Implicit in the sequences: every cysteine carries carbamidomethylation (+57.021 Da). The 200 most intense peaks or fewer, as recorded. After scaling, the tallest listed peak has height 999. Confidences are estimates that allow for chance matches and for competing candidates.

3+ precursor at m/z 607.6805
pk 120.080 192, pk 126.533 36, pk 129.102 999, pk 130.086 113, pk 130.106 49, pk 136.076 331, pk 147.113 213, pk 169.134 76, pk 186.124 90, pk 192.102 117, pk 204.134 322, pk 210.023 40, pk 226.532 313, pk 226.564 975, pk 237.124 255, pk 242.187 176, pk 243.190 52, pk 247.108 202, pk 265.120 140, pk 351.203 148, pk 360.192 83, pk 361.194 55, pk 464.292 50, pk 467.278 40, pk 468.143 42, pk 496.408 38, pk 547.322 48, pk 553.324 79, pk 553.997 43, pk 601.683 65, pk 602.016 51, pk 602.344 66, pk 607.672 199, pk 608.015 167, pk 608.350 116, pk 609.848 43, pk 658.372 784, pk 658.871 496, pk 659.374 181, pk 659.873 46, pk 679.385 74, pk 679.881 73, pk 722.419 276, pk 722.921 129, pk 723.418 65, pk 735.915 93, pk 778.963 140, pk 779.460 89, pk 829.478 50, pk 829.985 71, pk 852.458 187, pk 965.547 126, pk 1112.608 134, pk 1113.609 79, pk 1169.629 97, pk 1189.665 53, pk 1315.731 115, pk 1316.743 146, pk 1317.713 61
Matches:
1) YTLKPVADRLAELFGK (0.99)
PTMs: none
Molecular formula: C85H137N21O23
Calculated mass: 1820.0196 Da
Precursor error: +0.0 ppm
Bonds covered: 10 of 15
Protein's organism: Fervidobacterium gondwanense
Order not shown by the fragments: V6-D8, R9-E12
Peak labels: 129.102 y1-18 | 658.372 y12^2+ | 658.871 y12^2+ 13C | 136.076 immonium Y | 204.134 y2 | 722.419 y13^2+ | 237.124 a2 | 147.113 y1 | 247.108 b2-18 | 120.080 immonium F | 659.374 y12^2+ 13C2 | 242.187 internal LK | 351.203 y3 | 1316.743 y12 13C | 265.120 b2 | 778.963 y14^2+ | 722.921 y13^2+ 13C | 1315.731 y12 | 130.086 y1-17 | 735.915 b13^2+ | 186.124 y2-18 | 779.460 y14^2+ 13C | 360.192 b3-18 | 553.324 y15^3+ | 679.385 b12^2+ | 679.881 b12^2+ 13C | 829.985 y15^2+ 13C | 601.683 precursor-18^3+ | 723.418 y13^2+ 13C2 | 243.190 internal LK 13C | 602.016 precursor-18^3+ 13C | 829.478 y15^2+ | 464.292 y4 | 130.106 y1-18 13C | 659.873 y12^2+ 13C3 | 609.848 y11^2+ | 467.278 y8^2+

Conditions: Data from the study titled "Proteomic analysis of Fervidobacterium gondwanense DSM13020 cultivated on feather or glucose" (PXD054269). The sample material stems from Fervidobacterium gondwanense DSM 13020. Experimental condition: strain: DSM 13020; genome: CP126501. enzyme=trypsin. Spectra were acquired on Orbitrap Exploris 480.